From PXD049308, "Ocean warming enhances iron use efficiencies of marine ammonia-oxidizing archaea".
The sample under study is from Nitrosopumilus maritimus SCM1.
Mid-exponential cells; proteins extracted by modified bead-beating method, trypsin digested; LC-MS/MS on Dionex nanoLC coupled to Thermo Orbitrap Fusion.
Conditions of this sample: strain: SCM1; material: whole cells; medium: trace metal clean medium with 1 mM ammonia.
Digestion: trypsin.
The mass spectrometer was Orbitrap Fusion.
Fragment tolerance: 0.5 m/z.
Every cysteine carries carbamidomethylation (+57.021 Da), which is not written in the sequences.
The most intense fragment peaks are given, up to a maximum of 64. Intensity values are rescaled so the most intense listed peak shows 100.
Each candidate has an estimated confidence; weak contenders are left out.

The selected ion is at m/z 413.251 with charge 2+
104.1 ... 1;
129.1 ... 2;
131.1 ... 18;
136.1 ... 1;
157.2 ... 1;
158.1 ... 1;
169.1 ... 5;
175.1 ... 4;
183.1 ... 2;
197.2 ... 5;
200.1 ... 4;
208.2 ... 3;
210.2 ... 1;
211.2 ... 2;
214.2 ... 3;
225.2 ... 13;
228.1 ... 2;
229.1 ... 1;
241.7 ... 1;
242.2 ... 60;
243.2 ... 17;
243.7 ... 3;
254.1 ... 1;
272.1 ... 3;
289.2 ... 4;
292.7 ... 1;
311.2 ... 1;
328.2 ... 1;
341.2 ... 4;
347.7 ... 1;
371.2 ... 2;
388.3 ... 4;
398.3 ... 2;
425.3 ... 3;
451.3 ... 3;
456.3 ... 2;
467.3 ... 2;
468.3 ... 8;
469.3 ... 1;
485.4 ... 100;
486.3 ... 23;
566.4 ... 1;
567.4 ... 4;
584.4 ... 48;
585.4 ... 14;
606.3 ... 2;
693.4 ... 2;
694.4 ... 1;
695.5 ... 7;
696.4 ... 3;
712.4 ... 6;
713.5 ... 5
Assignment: IQVPVGGR
Posterior probability: 99%
Modifications: none; Chemical formula: C36H64N12O10; Share of listed intensity explained: 75%; Bond coverage: 6 of 7; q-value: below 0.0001; Source protein: Succinate--CoA ligase (ADP-forming) (Nmar_1123, A9A4P1); Taxon: Nitrosopumilus maritimus; Observed mass: 824.487 Da; Order not shown by the fragments: none
Peak identities:
104.1 ... 1 (?);
129.1 ... 2 (?);
131.1 ... 18 (?);
136.1 ... 1 (?);
157.2 ... 1 (?);
158.1 ... 1 (?);
169.1 ... 5 (?);
175.1 ... 4 (y1);
183.1 ... 2 (?);
197.2 ... 5 (?);
200.1 ... 4 (?);
208.2 ... 3 (?);
210.2 ... 1 (?);
211.2 ... 2 (?);
214.2 ... 3 (?);
225.2 ... 13 (b2-NH3);
228.1 ... 2 (?);
229.1 ... 1 (?);
241.7 ... 1 (?);
242.2 ... 60 (b2);
243.2 ... 17 (?);
243.7 ... 3 (?);
254.1 ... 1 (?);
272.1 ... 3 (y3-NH3);
289.2 ... 4 (y3);
292.7 ... 1 (?);
311.2 ... 1 (?);
328.2 ... 1 (?);
341.2 ... 4 (b3);
347.7 ... 1 (?);
371.2 ... 2 (?);
388.3 ... 4 (y4);
398.3 ... 2 (?);
425.3 ... 3 (?);
451.3 ... 3 (?);
456.3 ... 2 (?);
467.3 ... 2 (y5-H2O);
468.3 ... 8 (y5-NH3);
469.3 ... 1 (y5-NH3 isotope);
485.4 ... 100 (y5);
486.3 ... 23 (y5 isotope);
566.4 ... 1 (?);
567.4 ... 4 (y6-NH3);
584.4 ... 48 (y6);
585.4 ... 14 (y6 isotope);
606.3 ... 2 (?);
693.4 ... 2 (?);
694.4 ... 1 (?);
695.5 ... 7 (y7-NH3);
696.4 ... 3 (y7-NH3 isotope);
712.4 ... 6 (y7);
713.5 ... 5 (?)